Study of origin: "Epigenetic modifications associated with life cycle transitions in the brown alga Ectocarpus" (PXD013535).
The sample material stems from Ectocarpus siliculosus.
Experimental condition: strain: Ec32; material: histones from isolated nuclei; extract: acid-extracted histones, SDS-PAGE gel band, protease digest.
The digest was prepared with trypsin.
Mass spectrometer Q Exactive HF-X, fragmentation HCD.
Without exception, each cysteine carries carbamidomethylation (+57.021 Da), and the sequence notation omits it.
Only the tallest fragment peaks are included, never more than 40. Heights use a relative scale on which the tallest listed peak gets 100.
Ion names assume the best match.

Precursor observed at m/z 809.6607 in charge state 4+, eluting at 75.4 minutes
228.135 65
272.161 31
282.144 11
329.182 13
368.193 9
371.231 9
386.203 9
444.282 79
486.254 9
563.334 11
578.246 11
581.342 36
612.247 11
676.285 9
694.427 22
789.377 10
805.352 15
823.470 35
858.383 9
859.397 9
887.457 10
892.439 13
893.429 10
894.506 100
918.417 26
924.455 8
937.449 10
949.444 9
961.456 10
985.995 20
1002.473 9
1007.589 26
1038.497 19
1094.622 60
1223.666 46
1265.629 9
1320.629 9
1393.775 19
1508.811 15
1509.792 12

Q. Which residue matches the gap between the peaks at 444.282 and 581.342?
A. Peak-to-peak difference 137.060; matches histidine (H), residue mass 137.059.

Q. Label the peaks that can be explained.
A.
m/z 444.282: y4
m/z 581.342: y5 +H
m/z 694.427: y6 +I
m/z 823.470: y7 +E
m/z 894.506: y8 +A
m/z 1007.589: y9 +I
m/z 1094.622: y10 +S
m/z 1223.666: y11 +E
m/z 1393.775: y13 +GL
m/z 1508.811: y14 +D
m/z 228.135: b2 +NI
m/z 329.182: b3 +T
m/z 386.203: b4 +G
m/z 1265.629: b11
m/z 563.334: y5-H2O
m/z 368.193: b4-H2O
m/z 272.161: ITG internal
m/z 371.231: TGLV internal
m/z 578.246: PTTYD internal

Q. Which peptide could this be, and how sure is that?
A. NITGLVDYM(ox)KNPTTYDGLESIAEIHPSIK
Certainty: near certain
Alternative assignments: n/a

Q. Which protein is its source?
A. Photosystem II extrinsic protein V (psbV, D1J771), residues 92 to 120.

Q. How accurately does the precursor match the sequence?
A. The theoretical m/z is 809.6602, which gives an error of +0.6 ppm.